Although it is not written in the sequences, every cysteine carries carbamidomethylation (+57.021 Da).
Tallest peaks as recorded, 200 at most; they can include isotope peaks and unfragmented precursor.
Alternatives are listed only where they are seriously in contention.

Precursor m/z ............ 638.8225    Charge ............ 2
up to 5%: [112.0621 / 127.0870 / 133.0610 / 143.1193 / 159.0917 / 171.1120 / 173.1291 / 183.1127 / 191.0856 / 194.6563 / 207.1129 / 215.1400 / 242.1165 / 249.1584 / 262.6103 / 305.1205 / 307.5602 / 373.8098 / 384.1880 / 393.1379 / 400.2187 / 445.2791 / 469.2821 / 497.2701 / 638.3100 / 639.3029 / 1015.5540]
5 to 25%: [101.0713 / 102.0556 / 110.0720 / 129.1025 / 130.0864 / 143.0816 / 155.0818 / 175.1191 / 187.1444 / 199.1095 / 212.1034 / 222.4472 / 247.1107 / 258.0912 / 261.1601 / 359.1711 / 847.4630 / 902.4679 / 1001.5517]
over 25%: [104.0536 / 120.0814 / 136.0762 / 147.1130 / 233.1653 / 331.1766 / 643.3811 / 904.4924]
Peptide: GSMPGGFPTGGAIK
Posterior probability: 90%
Alternatives: none close
Modified residues: none | Precursor mass error: +1.8 ppm | Explained intensity: 63% | Backbone bonds with an ion: 6 of 13 | Organism: Sordaria macrospora | Stretches of unproven order: G1-M3, G6-F7, P8-T9, G10-I13
Peak identities:
104.0536  immonium M
120.0814  immonium F
127.0870  int PG-CO
129.1025  y1-H2O
130.0864  y1-NH3
147.1130  y1
155.0818  int PG
171.1120  int PT-CO
199.1095  int PT
212.1034  int PGG
258.0912  b3-H2O
359.1711  int PGGF
384.1880  int PTGGA
445.2791  y5
643.3811  y7
847.4630  y9
904.4924  y10
1001.5517  y11

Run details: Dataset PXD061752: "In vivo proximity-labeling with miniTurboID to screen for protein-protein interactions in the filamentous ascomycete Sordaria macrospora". The sample was sourced from Sordaria macrospora. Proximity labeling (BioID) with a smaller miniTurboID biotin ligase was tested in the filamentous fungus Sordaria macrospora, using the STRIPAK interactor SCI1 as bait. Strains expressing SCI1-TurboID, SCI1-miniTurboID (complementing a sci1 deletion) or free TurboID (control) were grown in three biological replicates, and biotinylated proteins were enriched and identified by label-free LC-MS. Sample details: material: mycelium, biotin affinity-enriched proteins; medium: Biomalt maize medium. Proteins were proteolysed with trypsin. Spectra from Q Exactive HF. Processing: isotope clusters collapsed and converted to charge 1; other peaks left as measured.